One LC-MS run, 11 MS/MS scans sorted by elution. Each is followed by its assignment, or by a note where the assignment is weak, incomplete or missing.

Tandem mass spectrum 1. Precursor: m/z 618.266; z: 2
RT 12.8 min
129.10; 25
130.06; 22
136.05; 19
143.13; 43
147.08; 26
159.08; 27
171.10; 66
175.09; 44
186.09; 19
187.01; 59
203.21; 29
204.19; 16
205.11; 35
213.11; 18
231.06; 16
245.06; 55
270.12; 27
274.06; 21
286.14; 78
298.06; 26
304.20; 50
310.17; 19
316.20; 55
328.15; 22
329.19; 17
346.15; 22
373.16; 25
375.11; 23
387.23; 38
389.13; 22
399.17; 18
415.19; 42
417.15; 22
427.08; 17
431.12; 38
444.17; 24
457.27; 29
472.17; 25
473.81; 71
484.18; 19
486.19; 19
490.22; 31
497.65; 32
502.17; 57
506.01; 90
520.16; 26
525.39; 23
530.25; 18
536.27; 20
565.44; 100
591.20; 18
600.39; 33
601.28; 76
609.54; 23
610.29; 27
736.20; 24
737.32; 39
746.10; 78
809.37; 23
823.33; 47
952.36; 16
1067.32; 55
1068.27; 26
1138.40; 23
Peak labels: 147.08 y1+; 310.17 y2+; 809.37 y7+; 473.81 y8++; 525.39 y9++; 427.08 b3+; 129.10 y1-H2O+; 399.17 a3+; 609.54 prec-H2O++; 136.05 imm. Y
Candidates, best first:
1) WCHDNGVNYK, 85%

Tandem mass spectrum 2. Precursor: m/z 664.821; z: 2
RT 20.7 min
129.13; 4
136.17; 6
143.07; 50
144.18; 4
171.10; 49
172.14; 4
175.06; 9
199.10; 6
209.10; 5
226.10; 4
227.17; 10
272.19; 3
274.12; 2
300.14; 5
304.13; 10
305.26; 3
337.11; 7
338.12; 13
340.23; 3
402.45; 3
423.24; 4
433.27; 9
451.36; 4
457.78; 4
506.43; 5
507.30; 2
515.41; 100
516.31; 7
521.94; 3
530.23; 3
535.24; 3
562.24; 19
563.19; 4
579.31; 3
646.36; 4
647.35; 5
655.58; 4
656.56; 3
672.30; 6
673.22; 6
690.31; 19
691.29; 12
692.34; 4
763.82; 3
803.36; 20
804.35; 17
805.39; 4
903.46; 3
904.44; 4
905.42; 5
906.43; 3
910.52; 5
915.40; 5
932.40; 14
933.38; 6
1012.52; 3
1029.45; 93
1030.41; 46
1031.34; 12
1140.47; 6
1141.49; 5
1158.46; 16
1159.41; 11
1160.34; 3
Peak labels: 175.06 y1+; 304.13 y2+; 433.27 y3+; 562.24 y4+; 691.29 y5+; 804.35 y6+; 932.40 y7+; 1029.45 y8+; 515.41 y8++; 1158.46 y9+; 171.10 b2+; 300.14 b3+; 915.40 y7-NH3+; 1012.52 y8-NH3+; 1140.47 y9-H2O+; 143.07 a2+; 272.19 a3+; 563.19 y4+ M+1; 692.34 y5+ M+1; 805.39 y6+ M+1; 933.38 y7+ M+1; 1030.41 y8+ M+1; 1159.41 y9+ M+1
Candidates, best first:
1) AVEPQLQ(+0.98)EEER, 45%
2) AVEPQ(+0.98)LQEEER, 45%

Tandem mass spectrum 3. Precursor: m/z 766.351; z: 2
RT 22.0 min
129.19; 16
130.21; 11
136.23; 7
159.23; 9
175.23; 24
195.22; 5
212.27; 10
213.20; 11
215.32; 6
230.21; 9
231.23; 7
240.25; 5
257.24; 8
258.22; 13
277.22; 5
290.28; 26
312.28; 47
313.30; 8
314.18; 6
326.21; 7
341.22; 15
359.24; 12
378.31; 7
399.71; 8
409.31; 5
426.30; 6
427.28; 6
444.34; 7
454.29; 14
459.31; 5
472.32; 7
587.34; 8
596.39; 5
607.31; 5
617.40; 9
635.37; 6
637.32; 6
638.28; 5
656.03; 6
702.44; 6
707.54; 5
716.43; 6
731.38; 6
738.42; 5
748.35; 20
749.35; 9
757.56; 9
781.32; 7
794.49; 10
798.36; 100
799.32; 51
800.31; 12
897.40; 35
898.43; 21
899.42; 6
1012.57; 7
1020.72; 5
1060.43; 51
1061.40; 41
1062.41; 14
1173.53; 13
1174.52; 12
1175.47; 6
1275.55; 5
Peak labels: 175.23 y1+; 312.28 y2+; 427.28 y3+; 587.34 y4+; 798.36 y6+; 399.71 y6++; 897.40 y7+; 1060.43 y8+; 1173.53 y9+; 702.44 y11++; 129.19 b2+; 258.22 b3+; 359.24 b4+; 472.32 b5+; 635.37 b6+; 409.31 y3-H2O+; 781.32 y6-NH3+; 240.25 b3-H2O+; 341.22 b4-H2O+; 454.29 b5-H2O+; 617.40 b6-H2O+; 716.43 b7-H2O+; 230.21 a3+; 444.34 a5+; 607.31 a6+; 757.56 prec-H2O++; 136.23 imm. Y; 799.32 y6+ M+1; 898.43 y7+ M+1; 1061.40 y8+ M+1; 1174.52 y9+ M+1
Candidates, best first:
1) GAQ(+0.98)TLYVPNC(+57.02)DHR, 90%

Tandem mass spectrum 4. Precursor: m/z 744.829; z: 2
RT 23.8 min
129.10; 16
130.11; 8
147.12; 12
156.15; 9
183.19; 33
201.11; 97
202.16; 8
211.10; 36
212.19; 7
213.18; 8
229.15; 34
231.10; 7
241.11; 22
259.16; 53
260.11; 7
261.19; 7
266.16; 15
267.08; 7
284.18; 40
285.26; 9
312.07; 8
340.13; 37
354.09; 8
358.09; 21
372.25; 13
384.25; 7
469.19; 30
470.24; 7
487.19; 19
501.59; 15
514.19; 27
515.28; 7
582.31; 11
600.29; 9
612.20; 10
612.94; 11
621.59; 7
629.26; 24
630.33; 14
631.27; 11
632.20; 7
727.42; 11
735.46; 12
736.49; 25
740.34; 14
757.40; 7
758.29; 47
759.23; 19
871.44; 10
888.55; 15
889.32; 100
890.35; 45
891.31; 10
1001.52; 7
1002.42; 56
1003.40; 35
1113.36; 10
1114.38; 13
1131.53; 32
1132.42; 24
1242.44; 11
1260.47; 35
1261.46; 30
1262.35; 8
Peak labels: 147.12 y1+; 284.18 y2+; 514.19 y4+; 629.26 y5+; 758.29 y6+; 889.32 y7+; 1002.42 y8+; 1131.53 y9+; 1260.47 y10+; 229.15 b2+; 358.09 b3+; 487.19 b4+; 600.29 b5+; 129.10 y1-H2O+; 266.16 y2-H2O+; 612.20 y5-NH3+; 740.34 y6-H2O+; 1113.36 y9-H2O+; 1114.38 y9-NH3+; 1242.44 y10-H2O+; 211.10 b2-H2O+; 340.13 b3-H2O+; 469.19 b4-H2O+; 582.31 b5-H2O+; 201.11 a2+; 470.24 b4-H2O+ M+1; 515.28 y4+ M+1; 759.23 y6+ M+1; 890.35 y7+ M+1; 1003.40 y8+ M+1; 1132.42 y9+ M+1; 1261.46 y10+ M+1
Candidates, best first:
1) EVEELMEDTQ(+0.98)HK, 98%

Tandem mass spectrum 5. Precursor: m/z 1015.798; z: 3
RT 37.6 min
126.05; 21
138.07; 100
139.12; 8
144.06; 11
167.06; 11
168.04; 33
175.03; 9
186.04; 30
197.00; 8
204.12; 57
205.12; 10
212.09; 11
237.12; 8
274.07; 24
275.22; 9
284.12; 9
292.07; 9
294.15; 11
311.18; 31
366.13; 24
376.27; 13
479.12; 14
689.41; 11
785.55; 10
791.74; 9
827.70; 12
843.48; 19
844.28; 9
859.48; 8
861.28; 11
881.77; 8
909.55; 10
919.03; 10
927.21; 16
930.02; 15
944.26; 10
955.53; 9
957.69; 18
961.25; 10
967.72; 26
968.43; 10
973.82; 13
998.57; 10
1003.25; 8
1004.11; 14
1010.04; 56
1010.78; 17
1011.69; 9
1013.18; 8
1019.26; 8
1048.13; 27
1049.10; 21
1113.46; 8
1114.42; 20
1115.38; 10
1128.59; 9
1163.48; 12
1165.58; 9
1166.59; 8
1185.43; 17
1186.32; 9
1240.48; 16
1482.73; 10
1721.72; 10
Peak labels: 138.07 y2++; 376.27 y3+; 927.21 y7+; 1240.48 y10+; 689.41 y11++; 479.12 b8++; 1003.25 b17++; 1128.59 b19++; 1185.43 b20++; 1163.48 a10+; 1010.04 prec-H2O+++
Candidates, best first:
1) SRWQEGNVFSC(+57.02)SVMHEALHNHYTQK, 70%

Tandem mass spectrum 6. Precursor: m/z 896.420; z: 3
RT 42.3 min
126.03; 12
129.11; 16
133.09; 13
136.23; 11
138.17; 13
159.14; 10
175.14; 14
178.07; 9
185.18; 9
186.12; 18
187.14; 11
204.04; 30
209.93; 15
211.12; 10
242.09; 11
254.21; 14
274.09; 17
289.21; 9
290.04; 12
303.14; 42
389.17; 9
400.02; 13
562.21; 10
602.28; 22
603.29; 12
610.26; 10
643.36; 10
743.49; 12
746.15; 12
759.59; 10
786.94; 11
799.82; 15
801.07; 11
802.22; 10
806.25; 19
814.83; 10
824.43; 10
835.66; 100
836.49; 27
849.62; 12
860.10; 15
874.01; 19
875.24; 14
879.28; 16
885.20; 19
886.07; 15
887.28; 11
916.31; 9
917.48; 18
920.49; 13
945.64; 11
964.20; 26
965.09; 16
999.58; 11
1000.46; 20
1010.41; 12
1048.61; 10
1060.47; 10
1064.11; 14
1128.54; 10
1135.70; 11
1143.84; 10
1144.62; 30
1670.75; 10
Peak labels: 175.14 y1+; 303.14 y2+; 824.43 y6+; 1010.41 y7+; 743.49 y11++; 786.94 y12++; 835.66 y13++; 885.20 y14++; 920.49 y15++; 964.20 y16++; 1064.11 y18++; 1143.84 y19++; 254.21 b3-H2O+; 1000.46 b10-NH3+; 999.58 y17++ or b10-H2O+; 136.23 imm. Y
Candidates, best first:
1) GTLQC(+57.02)EASAVPSAEFQWYKDDKR isolated at M+1, 65%
2) GTLQ(+0.98)C(+57.02)EASAVPSAEFQWYKDDKR, 20%

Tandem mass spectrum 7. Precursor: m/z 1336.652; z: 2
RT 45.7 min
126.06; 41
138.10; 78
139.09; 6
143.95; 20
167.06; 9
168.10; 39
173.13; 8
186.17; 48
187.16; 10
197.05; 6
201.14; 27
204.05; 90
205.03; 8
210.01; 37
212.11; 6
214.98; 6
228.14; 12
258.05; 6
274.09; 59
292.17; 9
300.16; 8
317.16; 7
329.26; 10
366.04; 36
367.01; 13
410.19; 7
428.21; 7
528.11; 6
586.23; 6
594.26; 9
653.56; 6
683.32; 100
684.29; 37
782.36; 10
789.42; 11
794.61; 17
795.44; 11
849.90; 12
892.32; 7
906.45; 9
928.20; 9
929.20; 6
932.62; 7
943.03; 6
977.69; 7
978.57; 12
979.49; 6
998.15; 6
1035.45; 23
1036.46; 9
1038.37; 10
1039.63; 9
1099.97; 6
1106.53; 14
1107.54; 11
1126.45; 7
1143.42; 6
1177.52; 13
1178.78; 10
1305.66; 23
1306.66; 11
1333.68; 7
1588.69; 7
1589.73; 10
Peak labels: -
Candidates, best first: unassigned

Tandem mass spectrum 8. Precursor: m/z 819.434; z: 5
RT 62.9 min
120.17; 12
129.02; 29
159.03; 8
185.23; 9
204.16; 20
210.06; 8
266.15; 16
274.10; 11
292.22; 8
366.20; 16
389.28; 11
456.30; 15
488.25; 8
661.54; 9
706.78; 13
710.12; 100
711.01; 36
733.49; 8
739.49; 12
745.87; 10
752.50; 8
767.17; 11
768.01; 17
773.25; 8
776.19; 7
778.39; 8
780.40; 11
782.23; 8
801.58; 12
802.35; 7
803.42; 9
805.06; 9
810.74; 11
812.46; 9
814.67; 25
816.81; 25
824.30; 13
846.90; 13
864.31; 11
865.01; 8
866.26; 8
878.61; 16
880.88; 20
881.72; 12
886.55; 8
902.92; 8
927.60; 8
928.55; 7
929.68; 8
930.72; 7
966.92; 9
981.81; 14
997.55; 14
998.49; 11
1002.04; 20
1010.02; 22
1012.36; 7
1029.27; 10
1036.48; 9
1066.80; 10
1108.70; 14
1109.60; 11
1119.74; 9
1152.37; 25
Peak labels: 456.30 y4+; 814.67 y7+; 927.60 y8+; 661.54 y12++; 710.12 y13++; 878.61 y24+++; 266.15 b2+; 1010.02 b17++; 778.39 b20+++; 1108.70 b19-H2O++; 159.03 imm. W
Candidates, best first:
1) HKPWLEPTYHGIVTEN(+0.98)DNTVLLDPPLIALDKDAPLR isolated at M+1, 70%
2) HKPWLEPTYHGIVTENDN(+0.98)TVLLDPPLIALDKDAPLR isolated at M+1, 15%

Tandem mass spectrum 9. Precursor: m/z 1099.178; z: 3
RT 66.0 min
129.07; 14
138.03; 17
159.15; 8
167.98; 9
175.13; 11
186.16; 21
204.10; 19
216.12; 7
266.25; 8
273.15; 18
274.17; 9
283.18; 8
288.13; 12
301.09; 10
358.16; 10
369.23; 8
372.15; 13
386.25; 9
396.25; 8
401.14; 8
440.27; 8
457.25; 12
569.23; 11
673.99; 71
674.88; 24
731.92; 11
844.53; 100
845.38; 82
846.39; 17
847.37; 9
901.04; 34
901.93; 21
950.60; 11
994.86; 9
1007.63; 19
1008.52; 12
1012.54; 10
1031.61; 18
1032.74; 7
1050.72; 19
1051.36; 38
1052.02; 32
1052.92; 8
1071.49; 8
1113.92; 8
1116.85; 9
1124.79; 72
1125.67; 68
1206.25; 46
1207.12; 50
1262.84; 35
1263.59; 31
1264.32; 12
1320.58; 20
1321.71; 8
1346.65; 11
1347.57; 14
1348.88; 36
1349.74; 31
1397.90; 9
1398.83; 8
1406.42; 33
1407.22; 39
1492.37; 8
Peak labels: 175.13 y1+; 569.23 y4+; 1346.65 y10+; 673.99 y10++; 901.04 y14++; 950.60 y15++; 1007.63 y16++; 1051.36 y17++; 1124.79 y18++; 1206.25 y19++; 1262.84 y20++; 1320.58 y21++; 1348.88 y22++; 1406.42 y23++; 994.86 y25+++; 372.15 b4+; 1071.49 y8-H2O+; 159.15 a2+; 457.25 a5+; 844.53 y13++ or b16-H2O++
Candidates, best first:
1) VSQGLN(+0.98)GDLYFSNVLPEDTREDYIC(+57.02)YAR, 50%
2) VSQGLNGDLYFSN(+0.98)VLPEDTREDYIC(+57.02)YAR, 40%

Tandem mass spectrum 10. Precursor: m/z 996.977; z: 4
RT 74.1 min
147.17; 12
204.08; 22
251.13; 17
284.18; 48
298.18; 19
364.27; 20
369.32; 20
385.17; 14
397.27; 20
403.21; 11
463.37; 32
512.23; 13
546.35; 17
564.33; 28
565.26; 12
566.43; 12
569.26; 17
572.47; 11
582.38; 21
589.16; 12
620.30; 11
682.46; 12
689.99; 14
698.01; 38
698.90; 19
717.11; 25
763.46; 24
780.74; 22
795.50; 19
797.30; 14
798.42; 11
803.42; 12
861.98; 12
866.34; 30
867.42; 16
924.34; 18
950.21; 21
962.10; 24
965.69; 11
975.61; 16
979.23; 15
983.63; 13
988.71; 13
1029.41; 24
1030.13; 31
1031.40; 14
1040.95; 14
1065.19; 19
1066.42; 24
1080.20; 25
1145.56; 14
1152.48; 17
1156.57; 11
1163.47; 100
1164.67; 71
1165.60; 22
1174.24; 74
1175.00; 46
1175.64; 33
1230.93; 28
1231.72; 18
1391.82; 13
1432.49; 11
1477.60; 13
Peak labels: 147.17 y1+; 1477.60 y11+; 1029.41 y17++; 1145.56 y19++; 1174.24 y20++; 1230.93 y21++; 988.71 y25+++; 251.13 b2+; 364.27 b3+; 463.37 b4+; 564.33 b5+; 403.21 b8++; 698.01 b13++; 763.46 b14++; 1175.64 b32+++; 803.42 y6-NH3+; 546.35 b5-H2O+; 1080.20 y18++ or y28+++; 565.26 b5+ M+1
Candidates, best first:
1) HLIVTPSGC(+57.02)GEQ(+0.98)NMIGMTPTVIAVHYLDETEQWEK, 40%
2) HLIVTPSGC(+57.02)GEQN(+0.98)MIGMTPTVIAVHYLDETEQWEK, 30%

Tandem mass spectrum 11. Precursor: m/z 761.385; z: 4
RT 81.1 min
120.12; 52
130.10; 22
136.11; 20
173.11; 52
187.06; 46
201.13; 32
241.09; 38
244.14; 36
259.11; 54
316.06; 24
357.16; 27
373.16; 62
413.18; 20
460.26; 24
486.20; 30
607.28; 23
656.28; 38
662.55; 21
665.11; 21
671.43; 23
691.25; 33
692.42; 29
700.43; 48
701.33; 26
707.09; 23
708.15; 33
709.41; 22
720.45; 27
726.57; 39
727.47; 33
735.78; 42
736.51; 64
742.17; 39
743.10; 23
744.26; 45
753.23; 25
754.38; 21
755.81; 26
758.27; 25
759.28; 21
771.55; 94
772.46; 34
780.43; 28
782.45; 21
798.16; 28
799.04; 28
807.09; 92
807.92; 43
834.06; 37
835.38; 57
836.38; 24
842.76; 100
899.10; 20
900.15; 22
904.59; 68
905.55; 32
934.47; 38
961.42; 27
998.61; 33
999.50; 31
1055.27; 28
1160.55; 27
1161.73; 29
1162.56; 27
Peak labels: 373.16 y3+; 187.06 y3++; 460.26 y4+; 607.28 y5+; 720.45 y6+; 835.38 y7+; 934.47 y8+; 726.57 b12++; 904.59 b15++; 998.61 b17++; 1055.27 b18++; 130.10 y1-NH3+; 120.12 imm. F; 836.38 y7+ M+1
Candidates, best first:
1) FRIEDGFSLKEQ(+0.98)LQDMGLVDLFSPEK, 20%
2) FRIEDGFSLKEQLQ(+0.98)DMGLVDLFSPEK, 10%

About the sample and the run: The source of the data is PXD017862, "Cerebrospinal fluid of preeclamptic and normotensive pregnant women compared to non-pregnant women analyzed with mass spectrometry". Sample from Homo sapiens. The digesting enzyme was trypsin. Mass spectrometer: Orbitrap Fusion Lumos. Fragmentation method: HCD. Fragments were measured at unit resolution, so match them within 0.5 m/z.